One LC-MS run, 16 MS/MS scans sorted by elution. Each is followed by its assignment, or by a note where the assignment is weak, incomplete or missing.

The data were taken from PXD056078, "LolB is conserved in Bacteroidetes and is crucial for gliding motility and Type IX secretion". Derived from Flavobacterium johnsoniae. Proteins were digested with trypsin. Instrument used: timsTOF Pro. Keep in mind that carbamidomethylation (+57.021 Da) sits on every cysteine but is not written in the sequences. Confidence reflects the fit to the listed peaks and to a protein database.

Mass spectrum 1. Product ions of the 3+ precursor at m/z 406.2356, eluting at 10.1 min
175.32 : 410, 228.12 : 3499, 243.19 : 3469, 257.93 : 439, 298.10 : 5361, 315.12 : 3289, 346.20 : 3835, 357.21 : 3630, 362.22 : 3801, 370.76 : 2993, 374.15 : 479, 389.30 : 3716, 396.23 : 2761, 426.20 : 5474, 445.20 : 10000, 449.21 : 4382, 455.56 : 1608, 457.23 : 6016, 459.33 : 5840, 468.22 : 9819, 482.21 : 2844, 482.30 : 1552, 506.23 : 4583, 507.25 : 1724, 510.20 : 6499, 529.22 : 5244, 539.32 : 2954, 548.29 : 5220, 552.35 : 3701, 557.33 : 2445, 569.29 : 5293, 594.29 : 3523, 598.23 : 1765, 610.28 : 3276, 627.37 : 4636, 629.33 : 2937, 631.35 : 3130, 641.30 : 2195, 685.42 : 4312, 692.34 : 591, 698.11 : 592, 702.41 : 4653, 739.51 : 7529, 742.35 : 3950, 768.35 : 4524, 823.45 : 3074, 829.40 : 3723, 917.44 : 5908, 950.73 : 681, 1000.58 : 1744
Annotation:
y4	459.33
y6 +NE	702.41
b6	629.33
b8 +EA	829.40
Potential peptides:
  TAKDVNEALKK, 0.90
Formula: C52H93N15O18 | Share of listed intensity explained: 9% | Cleavages seen: 4 of 10

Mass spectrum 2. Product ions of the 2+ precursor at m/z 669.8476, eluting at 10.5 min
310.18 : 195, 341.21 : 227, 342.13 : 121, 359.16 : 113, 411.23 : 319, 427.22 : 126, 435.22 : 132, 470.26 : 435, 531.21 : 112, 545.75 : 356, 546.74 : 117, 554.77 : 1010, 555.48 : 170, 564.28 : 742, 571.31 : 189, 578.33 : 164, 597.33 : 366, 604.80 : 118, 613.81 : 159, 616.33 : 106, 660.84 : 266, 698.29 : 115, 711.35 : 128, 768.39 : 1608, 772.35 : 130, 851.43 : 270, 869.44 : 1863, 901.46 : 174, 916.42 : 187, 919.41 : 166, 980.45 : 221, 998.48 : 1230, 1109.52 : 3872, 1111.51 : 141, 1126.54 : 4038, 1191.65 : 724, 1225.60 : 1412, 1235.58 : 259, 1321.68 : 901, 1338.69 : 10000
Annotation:
y2 +YK	310.18
y3 +T	411.23
y7	768.39
y8 +T	869.44
y8 2+	435.22
y9 +E	998.48
y10 +Q	1126.54
y11 +V	1225.60
b3 +IVQ	341.21
b4 +E	470.26
b5 +T	571.31
y5-H2O	578.33
y8-H2O	851.43
y9-H2O	980.45
y10-NH3	1109.52
y10-H2O 2+	554.77
y11-NH3 2+	604.80
precursor-H2O 2+	660.84
precursor	1338.69
int. QET	359.16
Potential peptides:
  IVQETGDGKTYK, 0.99
Formula: C58H95N15O21 | Share of listed intensity explained: 84% | Cleavages seen: 7 of 11

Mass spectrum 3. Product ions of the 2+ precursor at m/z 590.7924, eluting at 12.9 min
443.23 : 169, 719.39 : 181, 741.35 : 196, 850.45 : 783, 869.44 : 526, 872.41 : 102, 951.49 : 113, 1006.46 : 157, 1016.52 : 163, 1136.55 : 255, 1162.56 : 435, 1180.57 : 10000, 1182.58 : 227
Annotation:
y6	850.45
b9	1006.46
y3-NH3	443.23
y5-NH3	719.39
precursor	1180.57
Potential peptides:
  GTGDNYIRER, 0.60

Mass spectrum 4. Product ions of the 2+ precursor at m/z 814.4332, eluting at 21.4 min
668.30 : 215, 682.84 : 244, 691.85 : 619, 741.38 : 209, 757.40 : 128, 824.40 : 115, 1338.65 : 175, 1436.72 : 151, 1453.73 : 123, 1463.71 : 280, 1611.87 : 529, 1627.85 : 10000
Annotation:
y13 2+	757.40
b7	668.30
b8 +R	824.40
b13 2+	691.85
b14 2+ +V	741.38
b13-H2O 2+	682.84
precursor	1627.85
Potential peptides:
  GGTSHLDRPVFNTVK, 0.90
Formula: C71H114N22O22 | Share of listed intensity explained: 90% | Cleavages seen: 5 of 14

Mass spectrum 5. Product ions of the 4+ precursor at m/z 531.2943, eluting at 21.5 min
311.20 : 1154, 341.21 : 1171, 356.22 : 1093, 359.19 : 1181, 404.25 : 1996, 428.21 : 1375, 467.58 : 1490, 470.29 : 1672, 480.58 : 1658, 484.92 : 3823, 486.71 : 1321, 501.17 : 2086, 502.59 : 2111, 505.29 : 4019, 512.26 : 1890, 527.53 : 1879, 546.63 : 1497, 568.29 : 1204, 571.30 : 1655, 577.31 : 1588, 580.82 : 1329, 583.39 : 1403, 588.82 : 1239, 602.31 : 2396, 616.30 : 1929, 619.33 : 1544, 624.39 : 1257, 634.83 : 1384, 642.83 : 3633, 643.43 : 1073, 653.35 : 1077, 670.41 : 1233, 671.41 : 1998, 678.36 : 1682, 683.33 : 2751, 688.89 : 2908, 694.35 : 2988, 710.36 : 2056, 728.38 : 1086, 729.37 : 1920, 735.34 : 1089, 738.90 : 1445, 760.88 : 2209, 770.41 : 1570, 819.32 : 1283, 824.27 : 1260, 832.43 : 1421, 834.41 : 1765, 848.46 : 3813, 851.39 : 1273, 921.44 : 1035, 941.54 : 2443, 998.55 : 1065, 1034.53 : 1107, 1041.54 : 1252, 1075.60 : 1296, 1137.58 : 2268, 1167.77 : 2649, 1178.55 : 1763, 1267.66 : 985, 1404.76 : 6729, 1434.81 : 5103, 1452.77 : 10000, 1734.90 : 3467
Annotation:
y3 +EKK	404.25
y4 +T	505.29
y11 2+	642.83
y12 2+ +A	678.36
y13 +P	1452.77
y13 3+	484.92
b4	470.29
b5 +L	583.39
b6 +S	670.41
b11 2+	588.82
b13 +VE	1404.76
y5-NH3	602.31
y10-NH3 2+	577.31
Potential peptides:
  KVEILSPANHSVEVNTEKK, 0.99
Formula: C92H156N26O31 | Share of listed intensity explained: 32% | Cleavages seen: 9 of 18

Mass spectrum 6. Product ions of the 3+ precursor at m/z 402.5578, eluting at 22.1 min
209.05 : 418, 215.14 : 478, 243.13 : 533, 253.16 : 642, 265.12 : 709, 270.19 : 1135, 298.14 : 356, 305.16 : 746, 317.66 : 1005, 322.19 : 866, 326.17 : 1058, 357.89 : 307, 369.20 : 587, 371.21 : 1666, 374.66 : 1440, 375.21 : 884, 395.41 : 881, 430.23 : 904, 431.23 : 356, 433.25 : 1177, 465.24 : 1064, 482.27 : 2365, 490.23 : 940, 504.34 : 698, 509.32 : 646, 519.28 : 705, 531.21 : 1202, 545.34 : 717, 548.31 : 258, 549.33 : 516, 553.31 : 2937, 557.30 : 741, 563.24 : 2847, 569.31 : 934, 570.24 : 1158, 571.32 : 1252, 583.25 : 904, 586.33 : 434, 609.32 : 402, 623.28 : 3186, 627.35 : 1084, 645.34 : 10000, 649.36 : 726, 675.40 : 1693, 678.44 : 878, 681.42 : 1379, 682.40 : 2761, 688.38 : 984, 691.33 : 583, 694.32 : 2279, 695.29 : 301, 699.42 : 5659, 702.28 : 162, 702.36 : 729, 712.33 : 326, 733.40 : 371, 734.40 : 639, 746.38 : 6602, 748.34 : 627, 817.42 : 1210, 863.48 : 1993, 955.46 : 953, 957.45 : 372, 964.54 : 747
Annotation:
y4	430.23
y5 +R	586.33
y6 +L	699.42
y8 2+ +TY	482.27
b2 +EI	243.13
y5-NH3	569.31
y6-H2O	681.42
y6-NH3	682.40
b3-H2O	326.17
a2	215.14
Potential peptides:
  EITYLRPDAK, 0.90
Formula: C54H88N14O17 | Share of listed intensity explained: 20% | Cleavages seen: 4 of 9

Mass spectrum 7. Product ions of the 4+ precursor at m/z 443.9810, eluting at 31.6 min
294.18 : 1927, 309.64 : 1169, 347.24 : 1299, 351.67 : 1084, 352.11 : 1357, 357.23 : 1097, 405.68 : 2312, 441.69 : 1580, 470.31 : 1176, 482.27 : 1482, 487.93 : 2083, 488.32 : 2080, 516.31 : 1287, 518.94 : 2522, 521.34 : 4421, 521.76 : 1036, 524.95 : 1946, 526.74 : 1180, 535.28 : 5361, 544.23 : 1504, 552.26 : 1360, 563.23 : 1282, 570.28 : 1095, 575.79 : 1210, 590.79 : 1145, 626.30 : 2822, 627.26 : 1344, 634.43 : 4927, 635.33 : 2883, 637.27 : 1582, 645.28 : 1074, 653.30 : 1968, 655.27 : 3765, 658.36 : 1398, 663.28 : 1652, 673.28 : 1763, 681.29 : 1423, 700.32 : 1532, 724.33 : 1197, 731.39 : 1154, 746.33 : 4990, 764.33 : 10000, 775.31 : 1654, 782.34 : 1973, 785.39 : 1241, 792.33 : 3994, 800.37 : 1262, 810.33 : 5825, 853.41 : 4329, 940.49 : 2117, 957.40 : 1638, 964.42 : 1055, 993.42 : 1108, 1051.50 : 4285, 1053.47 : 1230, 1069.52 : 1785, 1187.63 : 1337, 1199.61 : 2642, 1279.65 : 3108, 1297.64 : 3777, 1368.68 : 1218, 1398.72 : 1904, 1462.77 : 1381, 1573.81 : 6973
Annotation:
y2 +FK	294.18
y4 +KV	521.34
y5 +L	634.43
y11 2+	731.39
y11 3+	487.93
y10-NH3 2+	658.36
y12-NH3	1573.81
Potential peptides:
  [Gln->pyro-Glu]-QAEEEREHFLKVFK, 0.90
Formula: C81H121N21O24 | Share of listed intensity explained: 16% | Cleavages seen: 4 of 13

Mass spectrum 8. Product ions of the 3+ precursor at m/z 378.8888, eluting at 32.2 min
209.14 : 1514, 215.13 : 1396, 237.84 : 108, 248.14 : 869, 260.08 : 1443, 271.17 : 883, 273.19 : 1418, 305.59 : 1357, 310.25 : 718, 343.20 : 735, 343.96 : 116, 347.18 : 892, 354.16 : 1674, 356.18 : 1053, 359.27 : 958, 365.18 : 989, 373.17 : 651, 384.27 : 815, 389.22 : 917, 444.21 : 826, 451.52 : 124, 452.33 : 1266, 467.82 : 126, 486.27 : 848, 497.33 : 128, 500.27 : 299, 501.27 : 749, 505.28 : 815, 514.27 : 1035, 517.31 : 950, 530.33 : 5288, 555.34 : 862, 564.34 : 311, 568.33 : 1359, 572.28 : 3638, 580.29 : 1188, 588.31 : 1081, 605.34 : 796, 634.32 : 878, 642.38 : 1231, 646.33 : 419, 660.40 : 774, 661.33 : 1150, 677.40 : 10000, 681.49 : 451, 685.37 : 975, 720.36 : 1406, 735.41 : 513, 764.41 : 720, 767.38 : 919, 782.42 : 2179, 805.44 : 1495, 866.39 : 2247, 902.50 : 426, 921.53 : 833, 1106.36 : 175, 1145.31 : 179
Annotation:
y4	530.33
y5 +F	677.40
y8 2+ +LDK	517.31
y2-NH3	271.17
y3-NH3	384.27
y7-H2O	902.50
b5-NH3	588.31
Potential peptides:
  TLDKFEIIR, 0.90
Formula: C52H87N13O15 | Share of listed intensity explained: 29% | Cleavages seen: 3 of 8

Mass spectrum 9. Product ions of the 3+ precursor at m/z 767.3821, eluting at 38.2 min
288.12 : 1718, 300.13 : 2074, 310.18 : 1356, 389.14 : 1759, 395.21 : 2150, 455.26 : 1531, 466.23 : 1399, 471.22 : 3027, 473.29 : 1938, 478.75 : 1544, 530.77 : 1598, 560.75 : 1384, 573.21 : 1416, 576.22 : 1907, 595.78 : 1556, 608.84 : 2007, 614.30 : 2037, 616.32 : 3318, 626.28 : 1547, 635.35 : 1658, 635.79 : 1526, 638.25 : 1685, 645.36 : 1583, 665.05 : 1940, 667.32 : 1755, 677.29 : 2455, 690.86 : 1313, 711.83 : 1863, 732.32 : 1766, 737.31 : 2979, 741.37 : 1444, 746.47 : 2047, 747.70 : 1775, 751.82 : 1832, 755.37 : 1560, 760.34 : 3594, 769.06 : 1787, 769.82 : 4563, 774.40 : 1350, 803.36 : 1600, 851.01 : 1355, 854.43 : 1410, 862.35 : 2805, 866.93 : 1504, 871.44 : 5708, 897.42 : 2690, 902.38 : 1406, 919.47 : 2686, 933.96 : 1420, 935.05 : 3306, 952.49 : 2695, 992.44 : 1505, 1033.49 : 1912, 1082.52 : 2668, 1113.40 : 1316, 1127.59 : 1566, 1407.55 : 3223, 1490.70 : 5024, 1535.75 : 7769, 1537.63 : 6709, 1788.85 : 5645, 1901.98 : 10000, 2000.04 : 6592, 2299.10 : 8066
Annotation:
y3 +YGR	395.21
y5 +LH	645.36
y6 +E	774.40
y7 +P	871.44
y17	1788.85
y18 +I	1901.98
b3 +NNA	300.13
b8	755.37
y7-NH3	854.43
Potential peptides:
  NNAVIGGEGNGGIIYPELHYGR, 0.90
Formula: C101H154N30O32 | Share of listed intensity explained: 19% | Cleavages seen: 8 of 21

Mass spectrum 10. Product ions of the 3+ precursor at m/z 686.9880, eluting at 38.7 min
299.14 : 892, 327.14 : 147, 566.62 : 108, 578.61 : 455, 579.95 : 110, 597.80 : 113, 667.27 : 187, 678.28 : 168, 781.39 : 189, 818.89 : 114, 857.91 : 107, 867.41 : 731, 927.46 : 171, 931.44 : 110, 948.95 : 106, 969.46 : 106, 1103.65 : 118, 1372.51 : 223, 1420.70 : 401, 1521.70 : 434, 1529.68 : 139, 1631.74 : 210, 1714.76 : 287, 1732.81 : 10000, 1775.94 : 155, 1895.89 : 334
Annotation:
y8	927.46
y12	1420.70
y13 +T	1521.70
y15 +PN	1732.81
y16 +Y	1895.89
b2 +YY	327.14
y15-H2O 2+	857.91
a2	299.14
int. PNTSYD	678.28
Potential peptides:
  YYPNTSYDKFINSFDGK, 0.90
Formula: C96H131N21O30 | Share of listed intensity explained: 79% | Cleavages seen: 5 of 16

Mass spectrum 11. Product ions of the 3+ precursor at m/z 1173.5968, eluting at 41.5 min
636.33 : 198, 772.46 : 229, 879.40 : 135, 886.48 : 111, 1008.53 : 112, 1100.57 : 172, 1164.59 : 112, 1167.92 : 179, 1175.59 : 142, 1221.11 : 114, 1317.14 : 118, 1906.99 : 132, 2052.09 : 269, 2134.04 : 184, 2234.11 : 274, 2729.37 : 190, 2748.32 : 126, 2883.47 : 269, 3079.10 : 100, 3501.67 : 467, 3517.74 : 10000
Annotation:
y6	636.33
y20	2134.04
b8	772.46
b20	2052.09
b23 2+ +FNQ	1221.11
b28	2883.47
y26-H2O	2729.37
b19-NH3	1906.99
precursor-NH3 3+	1167.92
Potential peptides:
  AKATSVTIDPSNVTPEQLAQFNQAQSGVSSSLSR, 0.60

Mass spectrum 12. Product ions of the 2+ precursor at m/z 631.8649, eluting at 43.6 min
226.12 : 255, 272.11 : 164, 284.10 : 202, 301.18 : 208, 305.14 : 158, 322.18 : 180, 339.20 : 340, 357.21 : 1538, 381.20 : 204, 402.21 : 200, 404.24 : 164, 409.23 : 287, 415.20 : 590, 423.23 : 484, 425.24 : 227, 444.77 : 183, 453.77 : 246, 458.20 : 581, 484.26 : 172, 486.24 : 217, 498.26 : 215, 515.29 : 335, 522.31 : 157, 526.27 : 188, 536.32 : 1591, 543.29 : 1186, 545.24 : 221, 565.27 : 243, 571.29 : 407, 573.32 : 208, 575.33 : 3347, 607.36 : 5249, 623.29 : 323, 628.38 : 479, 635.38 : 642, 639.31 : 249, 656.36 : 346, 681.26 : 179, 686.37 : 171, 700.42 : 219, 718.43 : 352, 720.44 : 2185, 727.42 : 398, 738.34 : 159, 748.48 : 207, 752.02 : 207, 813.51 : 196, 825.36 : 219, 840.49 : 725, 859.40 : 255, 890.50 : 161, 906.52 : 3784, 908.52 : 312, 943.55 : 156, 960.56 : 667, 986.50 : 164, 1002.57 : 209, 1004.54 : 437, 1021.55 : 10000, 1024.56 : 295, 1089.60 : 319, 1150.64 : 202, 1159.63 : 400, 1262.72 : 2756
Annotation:
y2 +FR	322.18
y3 +T	423.23
y4 +L	536.32
y5 +A	607.36
y6 +I	720.44
y7 +W	906.52
y8 +D	1021.55
y9 2+ +K	575.33
b3 +LKD	357.21
b4 +W	543.29
b5 +I	656.36
b6 +A	727.42
b7 +L	840.49
y8-NH3	1004.54
b3-H2O	339.20
b4-NH3	526.27
a4	515.29
a5	628.38
precursor	1262.72
int. DWI	415.20
int. DWIA	486.24
Potential peptides:
  LKDWIALTFR, 0.99
Formula: C61H95N15O14 | Share of listed intensity explained: 77% | Cleavages seen: 8 of 9

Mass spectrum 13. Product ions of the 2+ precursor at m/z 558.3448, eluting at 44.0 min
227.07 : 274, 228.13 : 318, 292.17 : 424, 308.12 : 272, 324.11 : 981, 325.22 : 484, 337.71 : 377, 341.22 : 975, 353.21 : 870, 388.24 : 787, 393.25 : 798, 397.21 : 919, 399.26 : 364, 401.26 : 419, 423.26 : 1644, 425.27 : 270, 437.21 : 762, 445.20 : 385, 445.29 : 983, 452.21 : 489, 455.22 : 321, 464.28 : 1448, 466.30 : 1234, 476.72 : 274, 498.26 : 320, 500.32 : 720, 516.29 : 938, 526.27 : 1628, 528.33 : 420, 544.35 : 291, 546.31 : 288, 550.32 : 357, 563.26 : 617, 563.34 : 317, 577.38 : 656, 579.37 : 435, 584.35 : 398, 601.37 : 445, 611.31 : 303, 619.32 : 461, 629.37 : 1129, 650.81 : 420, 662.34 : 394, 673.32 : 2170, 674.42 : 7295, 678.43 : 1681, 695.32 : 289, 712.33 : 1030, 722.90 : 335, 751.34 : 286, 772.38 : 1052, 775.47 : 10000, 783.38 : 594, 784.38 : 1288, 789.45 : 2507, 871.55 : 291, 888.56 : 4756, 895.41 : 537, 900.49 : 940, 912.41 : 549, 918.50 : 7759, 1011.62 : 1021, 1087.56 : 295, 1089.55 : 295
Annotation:
y3 +LYK	423.26
y6 +AAI	678.43
y7 +P	775.47
y7 2+	388.24
y8 +L	888.56
b2 +NI	228.13
b3 +L	341.22
y2-H2O	292.17
int. PAAIL	466.30
int. PAAILY	629.37
Potential peptides:
  NILPAAILYK, 0.90
Formula: C54H90N12O13 | Share of listed intensity explained: 32% | Cleavages seen: 4 of 9

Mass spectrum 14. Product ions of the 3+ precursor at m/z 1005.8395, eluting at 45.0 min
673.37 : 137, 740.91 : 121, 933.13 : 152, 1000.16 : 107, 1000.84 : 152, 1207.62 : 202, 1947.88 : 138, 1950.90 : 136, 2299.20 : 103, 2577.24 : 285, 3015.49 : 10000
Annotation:
y7	673.37
y24 2+	1207.62
y27 3+ +GYY	933.13
precursor-NH3 3+	1000.16
precursor	3015.49
Potential peptides:
  FAGYYNDYAETLKPSGGNPAIIPGMGIAK, 0.60

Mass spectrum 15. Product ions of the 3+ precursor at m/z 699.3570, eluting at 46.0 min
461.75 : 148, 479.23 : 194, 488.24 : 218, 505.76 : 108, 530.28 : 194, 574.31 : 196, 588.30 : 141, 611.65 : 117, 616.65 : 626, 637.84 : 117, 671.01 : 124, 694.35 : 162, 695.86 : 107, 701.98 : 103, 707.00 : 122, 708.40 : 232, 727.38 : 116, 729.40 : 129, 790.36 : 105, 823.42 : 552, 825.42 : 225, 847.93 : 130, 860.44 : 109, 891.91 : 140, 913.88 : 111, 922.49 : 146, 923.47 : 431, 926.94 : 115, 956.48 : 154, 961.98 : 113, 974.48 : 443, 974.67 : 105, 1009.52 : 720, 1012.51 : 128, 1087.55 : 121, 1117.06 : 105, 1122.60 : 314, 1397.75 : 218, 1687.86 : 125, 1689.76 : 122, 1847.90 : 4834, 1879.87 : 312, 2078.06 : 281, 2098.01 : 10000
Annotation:
y6	708.40
y7 +D	823.42
y8 +V	922.49
y8 2+	461.75
y9 +S	1009.52
y10 +I	1122.60
y17 2+	956.48
b7	729.40
b8 +M	860.44
b9 +N	974.48
b10 +I	1087.55
b9-NH3 2+	479.23
Potential peptides:
  ALKDFPGMNISVDGDYIIK, 0.90
Formula: C95H150N22O29S | Share of listed intensity explained: 14% | Cleavages seen: 8 of 18

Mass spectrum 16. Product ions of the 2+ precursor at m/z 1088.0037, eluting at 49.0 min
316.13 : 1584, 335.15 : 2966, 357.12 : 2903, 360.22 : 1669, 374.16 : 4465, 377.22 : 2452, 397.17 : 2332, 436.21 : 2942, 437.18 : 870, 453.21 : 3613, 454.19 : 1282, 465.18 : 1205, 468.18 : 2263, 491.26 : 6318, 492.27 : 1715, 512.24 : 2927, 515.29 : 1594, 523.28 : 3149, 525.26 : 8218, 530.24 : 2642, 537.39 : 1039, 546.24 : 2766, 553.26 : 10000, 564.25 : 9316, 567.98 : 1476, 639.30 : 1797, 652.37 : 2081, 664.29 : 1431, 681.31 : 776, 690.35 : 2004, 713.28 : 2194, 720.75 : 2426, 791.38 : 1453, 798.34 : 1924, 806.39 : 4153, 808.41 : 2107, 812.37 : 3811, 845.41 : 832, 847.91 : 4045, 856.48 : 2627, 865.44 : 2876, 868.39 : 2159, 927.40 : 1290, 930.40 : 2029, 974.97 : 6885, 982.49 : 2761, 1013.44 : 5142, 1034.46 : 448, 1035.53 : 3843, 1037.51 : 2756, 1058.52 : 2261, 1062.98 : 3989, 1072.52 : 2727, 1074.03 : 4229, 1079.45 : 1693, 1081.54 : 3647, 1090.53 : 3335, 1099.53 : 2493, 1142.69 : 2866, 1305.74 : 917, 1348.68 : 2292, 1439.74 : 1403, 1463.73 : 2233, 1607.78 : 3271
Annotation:
y3 +NVK	360.22
y4 +Y	523.28
y7 +DQV	865.44
y9 +SF	1099.53
b4	465.18
b5 +V	564.25
y9-H2O	1081.54
b3-H2O	316.13
b5-H2O	546.24
Potential peptides:
  TTMMVPDNWSFDQVYNVK, 0.90
Formula: C97H143N23O30S2 | Share of listed intensity explained: 16% | Cleavages seen: 6 of 17